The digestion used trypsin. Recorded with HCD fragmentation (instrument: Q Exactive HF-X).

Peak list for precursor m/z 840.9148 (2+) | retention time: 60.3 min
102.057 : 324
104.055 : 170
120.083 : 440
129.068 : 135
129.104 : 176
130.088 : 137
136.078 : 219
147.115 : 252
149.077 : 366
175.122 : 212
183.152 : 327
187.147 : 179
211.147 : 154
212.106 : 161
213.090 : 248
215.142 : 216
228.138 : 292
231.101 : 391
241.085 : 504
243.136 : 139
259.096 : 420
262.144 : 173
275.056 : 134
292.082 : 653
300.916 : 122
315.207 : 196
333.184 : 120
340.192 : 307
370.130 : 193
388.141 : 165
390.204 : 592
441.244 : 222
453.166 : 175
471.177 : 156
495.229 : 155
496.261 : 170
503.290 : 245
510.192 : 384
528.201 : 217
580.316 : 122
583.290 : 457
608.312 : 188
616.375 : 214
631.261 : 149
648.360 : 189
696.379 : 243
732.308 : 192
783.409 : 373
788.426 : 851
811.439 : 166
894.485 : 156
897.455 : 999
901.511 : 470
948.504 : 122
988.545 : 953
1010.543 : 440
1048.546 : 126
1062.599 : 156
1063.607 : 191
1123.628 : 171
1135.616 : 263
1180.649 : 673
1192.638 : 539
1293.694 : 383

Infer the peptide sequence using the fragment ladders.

The uncharged mass of the precursor at m/z 840.9148 (2+) is 1679.815 Da.

We read the y series from the C-terminus, starting from water plus a proton (19.018):
y1 147.115: +128.097 = K
y2 262.144: +115.029 = D
y3 333.184: +71.040 = A
y4 390.204: +57.020 = G
y5 503.290: +113.086 = L/I
y6 616.375: +113.085 = L/I
y8 788.426: +172.051 = possibly D + G (order not shown)
y9 901.511: +113.085 = L/I
y10 988.545: +87.034 = S
y11 1135.616: +147.071 = F
y12 1192.638: +57.022 = G
y13 1293.694: +101.056 = T
Between the last y ion and the whole peptide (MH+): 387.13 = an unassigned stretch

b ladder, starting at 1.007 for a proton, read from the N-terminus:
b2 259.096: +258.089 = a gap consistent with E + E
b3 388.141: +129.045 = E

Putting the steps together: (258.089 Da)ETGFSL(172.051 Da)LLGADK. This is not a full sequence. L is written for L/I.

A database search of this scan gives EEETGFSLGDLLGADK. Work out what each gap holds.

258.089 Da is EE, whose residues add up to 258.085.
172.051 Da is GD, whose residues add up to 172.048.
Its calculated mass is 1679.789 Da, and the precursor gives 1679.815.

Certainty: 99%
Labelled peaks:
y1 147.115
y2 262.144
y3 333.184
y4 390.204
y5 503.290
y6 616.375
y8 788.426
y9 901.511
y10 988.545
y11 1135.616
y12 1192.638
y13 1293.694
b2 259.096
b3 388.141
y1-H2O 129.104
y1-NH3 130.088
b2-H2O 241.085
b3-H2O 370.130
b4-H2O 471.177
b5-H2O 528.201
a1 102.057
a2 231.101
internal GA 129.068
immonium F 120.083